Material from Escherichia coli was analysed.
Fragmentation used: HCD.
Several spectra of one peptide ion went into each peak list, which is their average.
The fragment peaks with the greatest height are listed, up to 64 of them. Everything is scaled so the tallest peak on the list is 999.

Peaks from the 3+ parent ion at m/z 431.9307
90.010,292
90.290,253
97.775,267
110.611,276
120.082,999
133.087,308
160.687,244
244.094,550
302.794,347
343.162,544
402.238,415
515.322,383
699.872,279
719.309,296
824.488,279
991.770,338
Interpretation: DQVLPLILTGPK (fairly confident, 90%)
Calculated monoisotopic mass: 1292.7704 Da
Backbone bonds with an ion: 4 of 11
Source protein: Pyrimidine/purine nucleotide 5'-monophosphate nucleosidase (ppnN, P0ADR8)
Residues: 279-290
Stretches of unproven order: D1-Q2, L4-I7, T9-K12
Annotated peaks:
y4: 402.238
y5: 515.322
b2: 244.094
b3: 343.162